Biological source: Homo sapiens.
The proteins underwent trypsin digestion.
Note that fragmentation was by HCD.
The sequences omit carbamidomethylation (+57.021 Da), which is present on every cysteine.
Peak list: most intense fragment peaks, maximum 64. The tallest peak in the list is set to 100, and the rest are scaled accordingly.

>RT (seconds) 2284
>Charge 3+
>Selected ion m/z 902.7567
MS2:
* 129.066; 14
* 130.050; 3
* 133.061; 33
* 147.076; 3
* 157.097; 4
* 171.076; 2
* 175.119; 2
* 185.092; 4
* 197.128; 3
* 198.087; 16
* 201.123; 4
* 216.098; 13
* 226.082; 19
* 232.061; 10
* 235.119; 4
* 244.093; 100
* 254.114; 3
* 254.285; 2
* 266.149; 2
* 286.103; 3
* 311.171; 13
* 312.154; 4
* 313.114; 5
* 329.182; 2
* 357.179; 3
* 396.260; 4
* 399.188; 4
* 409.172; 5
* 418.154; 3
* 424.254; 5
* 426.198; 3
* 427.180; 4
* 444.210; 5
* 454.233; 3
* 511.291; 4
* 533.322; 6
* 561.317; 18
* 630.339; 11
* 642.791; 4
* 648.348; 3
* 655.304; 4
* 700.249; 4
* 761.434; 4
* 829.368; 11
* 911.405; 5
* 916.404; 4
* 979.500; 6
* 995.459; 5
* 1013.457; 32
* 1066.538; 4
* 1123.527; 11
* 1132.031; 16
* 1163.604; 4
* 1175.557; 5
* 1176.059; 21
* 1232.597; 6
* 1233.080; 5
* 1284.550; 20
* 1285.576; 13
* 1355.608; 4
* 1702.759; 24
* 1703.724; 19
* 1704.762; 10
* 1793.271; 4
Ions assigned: 454.23 y4+, 655.30 y6+, 829.37 y8+, 916.40 y9+, 1013.46 y10+, 642.79 y13++, 1355.61 y14+, 1702.76 y17+, 1132.03 y22++, 1175.56 y23++, 244.09 b2+, 357.18 b3+, 444.21 b4+, 147.08 y2-NH3++, 995.46 y10-H2O+, 911.41 y18-H2O++, 1123.53 y22-NH3++, 226.08 b2-H2O+, 426.20 b4-H2O+, 427.18 b4-NH3+, 216.10 a2+, 329.18 a3+, 157.10 int. SP-CO, 185.09 int. SP, 197.13 int. PV, 201.12 int. LS, 235.12 int. HP, 311.17 int. PVN, 424.25 int. PVNI, 561.32 int. PVNIH
Plausible peptides:
- NQ(deam)LSPVNIHPSYAPSSPSSSNSGSYK (confidence 45%)
- N(deam)QLSPVNIHPSYAPSSPSSSNSGSYK (confidence 45%)
Source protein: Syntabulin (SYBU, Q9NX95); Taxon: Homo sapiens